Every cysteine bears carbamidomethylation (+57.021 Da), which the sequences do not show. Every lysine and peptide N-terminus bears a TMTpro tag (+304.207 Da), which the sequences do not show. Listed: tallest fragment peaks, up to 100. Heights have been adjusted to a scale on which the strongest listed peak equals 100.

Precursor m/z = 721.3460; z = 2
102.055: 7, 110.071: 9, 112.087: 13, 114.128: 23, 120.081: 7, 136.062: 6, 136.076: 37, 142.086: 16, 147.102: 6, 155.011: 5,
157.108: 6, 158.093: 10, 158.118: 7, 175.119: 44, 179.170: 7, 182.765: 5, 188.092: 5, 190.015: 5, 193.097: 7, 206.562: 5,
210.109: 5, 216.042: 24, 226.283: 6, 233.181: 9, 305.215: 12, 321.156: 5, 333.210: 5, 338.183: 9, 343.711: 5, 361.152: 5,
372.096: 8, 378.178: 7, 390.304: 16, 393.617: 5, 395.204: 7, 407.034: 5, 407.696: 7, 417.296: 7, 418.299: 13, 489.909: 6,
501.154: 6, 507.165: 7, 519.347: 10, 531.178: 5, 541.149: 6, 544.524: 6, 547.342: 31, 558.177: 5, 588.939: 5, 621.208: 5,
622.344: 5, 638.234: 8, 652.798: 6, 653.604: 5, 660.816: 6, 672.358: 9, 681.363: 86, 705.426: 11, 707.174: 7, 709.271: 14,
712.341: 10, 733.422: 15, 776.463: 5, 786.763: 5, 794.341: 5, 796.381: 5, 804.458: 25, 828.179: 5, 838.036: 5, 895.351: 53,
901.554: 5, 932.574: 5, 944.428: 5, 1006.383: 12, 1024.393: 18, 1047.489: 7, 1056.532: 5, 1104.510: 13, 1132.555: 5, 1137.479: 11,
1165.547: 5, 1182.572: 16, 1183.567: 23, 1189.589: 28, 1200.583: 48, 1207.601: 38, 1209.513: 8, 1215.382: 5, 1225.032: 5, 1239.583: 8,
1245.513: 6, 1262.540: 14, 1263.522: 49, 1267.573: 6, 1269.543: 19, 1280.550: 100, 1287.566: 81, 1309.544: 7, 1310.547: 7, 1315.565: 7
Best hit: LEWAY(ph)GYR
Est. probability: 0.99
Molecular formula: C59[13C]7H94N13[15N]2O19P
Precursor error: +0.8 ppm
Backbone bonds with an ion: 7 of 7
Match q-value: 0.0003
Source protein: Echinoderm microtubule-associated protein-like 4 (EML4, Q9HC35)
Location: 261-268
Taxon: Homo sapiens
Order taken from the database: none
Annotated peaks: y(6) (895.351), y(1) (175.119), immonium Y (136.076), b(2) (547.342), b(4) (804.458), immonium Y(ph) (216.042), y(7) (1024.393), a(1) (390.304), b(3) (733.422), y(5) (709.271), b(6) (1104.510), b(1) (418.299), immonium R-NH3 (112.087), y(7)-H2O (1006.383), tag ion (305.215), a(3) (705.426), y(1)-NH3 (158.093), prec-H2O 2+ (712.341), a(2) (519.347), prec-H3PO4 2+ (672.358), y(2) (338.183), AY(ph)G internal (372.096), a(7) (1239.583), y(4) (638.234), y(3) (395.204), immonium E (102.055), y(3)-NH3 (378.178), b(5) (1047.489), y(1)-H2O (157.108), b(7) (1267.573), WAY(ph) internal (501.154), WAY(ph)G internal (558.177), y(4)-NH3 (621.208), a(4) (776.463), y(2)-NH3 (321.156)

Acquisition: Sample source (organism): Homo sapiens. Tyrosine phosphoproteome profiling of tyrosine kinase-driven non-small cell lung cancer cell lines that are tolerant or sensitive to genotype-matched kinase inhibitors (MET, ALK, EGFR), comparing basal and inhibitor-treated phosphotyrosine signaling. Each run is one TMTpro multiplex combining several cell lines and treatment conditions for one driver kinase. Urea lysis, reduction/alkylation, trypsin digestion, C18 desalting, TMTpro labelling and pooling, anti-phosphotyrosine (4G10, PT-66) immunoprecipitation plus Fe-NTA enrichment; 140-min C18 nanoLC gradient, DDA on Orbitrap Exploris 480. Experimental condition: material: cultured cancer cells; medium: RPMI-1640 with 10% FBS; extract: phosphotyrosine peptide immunoprecipitation then Fe-NTA enrichment. Enzyme: trypsin. Peptides were fragmented with HCD and the spectra were recorded on Orbitrap Exploris 480.